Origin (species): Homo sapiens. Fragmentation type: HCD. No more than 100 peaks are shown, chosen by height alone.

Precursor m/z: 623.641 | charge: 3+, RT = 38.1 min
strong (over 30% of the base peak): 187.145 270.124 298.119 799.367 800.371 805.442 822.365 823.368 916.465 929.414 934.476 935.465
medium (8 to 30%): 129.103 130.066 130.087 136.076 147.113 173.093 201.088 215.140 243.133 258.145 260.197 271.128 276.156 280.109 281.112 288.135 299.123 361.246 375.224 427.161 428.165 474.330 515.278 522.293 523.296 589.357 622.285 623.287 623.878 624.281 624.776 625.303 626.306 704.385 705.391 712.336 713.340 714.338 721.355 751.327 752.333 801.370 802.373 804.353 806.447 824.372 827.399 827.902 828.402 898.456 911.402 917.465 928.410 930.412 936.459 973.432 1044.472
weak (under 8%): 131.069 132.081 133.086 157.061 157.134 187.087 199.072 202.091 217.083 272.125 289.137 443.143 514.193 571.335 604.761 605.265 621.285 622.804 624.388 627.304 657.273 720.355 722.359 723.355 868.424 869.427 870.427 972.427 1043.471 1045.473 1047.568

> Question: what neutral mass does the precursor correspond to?
Neutral mass = 3 × (m/z − 1.00728) = 1867.901 Da.

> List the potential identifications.
KNYTDEAIETDDLTIK (confidence 99%)

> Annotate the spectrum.
129.10 y1-H2O
130.09 y1-NH3
136.08 immonium Y
147.11 y1
260.20 y2
361.25 y3
474.33 y4
515.28 y9-H2O++
589.36 y5
605.27 b5-NH3
704.39 y6
705.39 y6 13C
723.36 y13-H2O++
751.33 b6
752.33 b6 13C
804.35 b7-H2O
822.37 b7
823.37 b7 13C
824.37 b7 13C2
916.47 y8-H2O
917.47 y8-H2O 13C
934.48 y8
1047.57 y9

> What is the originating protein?
Proteasome subunit alpha type-7 (PSMA7, O14818), residues 174 to 189.

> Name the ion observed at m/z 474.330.
The peak at m/z 474.330 comes from y4, that is, the last 4 residues (LTIK), charge 1+.